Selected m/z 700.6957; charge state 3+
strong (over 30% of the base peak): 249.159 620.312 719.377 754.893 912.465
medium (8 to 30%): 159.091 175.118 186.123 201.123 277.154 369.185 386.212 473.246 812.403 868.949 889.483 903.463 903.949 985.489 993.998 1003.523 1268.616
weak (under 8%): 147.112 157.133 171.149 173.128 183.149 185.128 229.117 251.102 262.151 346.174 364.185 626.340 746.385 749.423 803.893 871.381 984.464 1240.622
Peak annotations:
mz,ion
173.128,int(SL-CO)
175.118,y1
201.123,int(SL)
229.117,int(LD)
249.159,a2
251.102,int(YS)
277.154,b2
346.174,b3-H2O
364.185,b3
369.185,y3-NH3
386.212,y3
473.246,y4
620.312,y5
719.377,y6
746.385,y14-NH3++
754.893,y14++
803.893,y15-NH3++
812.403,y15++
868.949,y16++
871.381,b8
889.483,y8
903.463,y17-H2O++
903.949,y17-NH3++
912.465,y17++
984.464,b9
985.489,y18-NH3++
993.998,y18++
1003.523,y9
1240.622,a12
1268.616,b12
Assignment: LYSLDAGEIINGLVFSPNR + a sodium ion in place of a proton (+21.982 Da) (site open)
Estimated confidence: 90%
Protein match: Uncharacterized protein (PHATRDRAFT_28694, B7G365)
Protein positions: 234-252
Species: Phaeodactylum tricornutum
Observed mass: 2099.065 Da

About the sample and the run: Species: Phaeodactylum tricornutum. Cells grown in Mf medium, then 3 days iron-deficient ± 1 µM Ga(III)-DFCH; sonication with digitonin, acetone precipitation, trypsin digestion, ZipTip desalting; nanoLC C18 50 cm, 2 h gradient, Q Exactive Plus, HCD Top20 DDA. Sample conditions: material: cells. Protease: trypsin. Spectra from Q Exactive Plus.